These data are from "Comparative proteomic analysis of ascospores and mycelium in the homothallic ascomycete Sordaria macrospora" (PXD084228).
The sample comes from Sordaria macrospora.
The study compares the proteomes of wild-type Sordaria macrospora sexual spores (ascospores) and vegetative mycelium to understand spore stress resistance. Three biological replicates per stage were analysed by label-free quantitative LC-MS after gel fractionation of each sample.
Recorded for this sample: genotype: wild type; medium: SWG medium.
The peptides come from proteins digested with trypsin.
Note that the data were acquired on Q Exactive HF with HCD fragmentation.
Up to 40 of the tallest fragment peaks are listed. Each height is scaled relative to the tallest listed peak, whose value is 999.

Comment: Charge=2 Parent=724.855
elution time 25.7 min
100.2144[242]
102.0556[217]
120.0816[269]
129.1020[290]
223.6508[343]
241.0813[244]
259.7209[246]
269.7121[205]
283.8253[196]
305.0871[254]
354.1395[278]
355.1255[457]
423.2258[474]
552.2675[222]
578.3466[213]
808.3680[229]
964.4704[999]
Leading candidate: QENLGVQQEFEK (0.90)
Mods: none | Calculated monoisotopic mass: 1447.6943 Da | Bond coverage: 4 of 11 | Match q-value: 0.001 | Protein: Prefoldin subunit 6 (SMACR_07469, A0A8S8ZHB4) | Location: 38-49 | Taxon: Sordaria macrospora | Measured neutral mass: 1447.695 Da | Residues the ladder does not order: Q1-L4, G5-V6, F10-K12
Assignments:
- 102.0556: E immonium
- 120.0816: F immonium
- 129.1020: y1-H2O
- 241.0813: b2-NH3
- 354.1395: b3-H2O
- 355.1255: b3-NH3
- 423.2258: y3
- 552.2675: y4
- 808.3680: y6
- 964.4704: y8